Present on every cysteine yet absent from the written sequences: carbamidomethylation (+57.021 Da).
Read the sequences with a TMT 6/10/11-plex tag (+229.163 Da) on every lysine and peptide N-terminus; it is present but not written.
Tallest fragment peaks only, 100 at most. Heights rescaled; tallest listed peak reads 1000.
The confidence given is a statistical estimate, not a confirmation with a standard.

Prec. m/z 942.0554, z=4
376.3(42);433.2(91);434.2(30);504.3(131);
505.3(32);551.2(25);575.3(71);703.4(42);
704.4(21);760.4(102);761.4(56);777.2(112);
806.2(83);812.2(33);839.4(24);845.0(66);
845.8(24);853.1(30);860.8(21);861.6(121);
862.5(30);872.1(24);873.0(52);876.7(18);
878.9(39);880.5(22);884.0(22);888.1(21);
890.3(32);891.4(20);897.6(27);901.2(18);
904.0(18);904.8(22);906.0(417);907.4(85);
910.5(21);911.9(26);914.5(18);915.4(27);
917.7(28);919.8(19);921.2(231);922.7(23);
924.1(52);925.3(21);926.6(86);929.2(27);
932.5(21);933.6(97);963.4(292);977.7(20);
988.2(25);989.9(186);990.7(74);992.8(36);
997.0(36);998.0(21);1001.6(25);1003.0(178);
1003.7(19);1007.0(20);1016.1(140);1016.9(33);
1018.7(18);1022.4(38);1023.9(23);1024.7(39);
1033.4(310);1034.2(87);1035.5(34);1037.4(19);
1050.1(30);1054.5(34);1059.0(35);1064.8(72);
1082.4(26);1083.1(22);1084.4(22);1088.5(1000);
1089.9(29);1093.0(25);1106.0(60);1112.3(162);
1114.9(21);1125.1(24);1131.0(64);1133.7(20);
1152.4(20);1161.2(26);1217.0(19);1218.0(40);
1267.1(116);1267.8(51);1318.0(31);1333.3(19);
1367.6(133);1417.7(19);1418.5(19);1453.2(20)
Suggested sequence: LFPVKLEGPLPASGISPGTLVTVTATGQAAGK - 0.99
Formula: C164[13C]12H293N38[15N]3O48 | Calculated monoisotopic mass: 3764.2060 Da | Mass error: -3.6 ppm | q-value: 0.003 | Measured neutral mass: 3764.192 Da | Order not shown by the fragments: L1-L10, P11-G14, P17-V21, T22-T24
Fragment assignments:
376.3 y1
433.2 y2
434.2 y2+i
504.3 y3
505.3 y3+i
575.3 y4
703.4 y5
704.4 y5+i
760.4 y6
761.4 y6+i
777.2 b10(2+)
861.6 y7
862.5 y7+i
932.5 y8
933.6 b14(2+)
989.9 b15(2+)
1033.4 b16(2+)
1267.1 b21(2+)
1267.8 b7-H2O

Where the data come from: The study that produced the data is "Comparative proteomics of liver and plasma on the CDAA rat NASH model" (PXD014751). Sample from Rattus norvegicus. Sample conditions: strain: Han Wistar (RjHan:WI); time: 12 weeks on diet; diet: CDAA and CSAA animals mixed in one TMT plex. Proteins were digested with trypsin. Setup: Orbitrap Fusion Lumos, CID. Fragment m/z values are accurate only to about 0.5.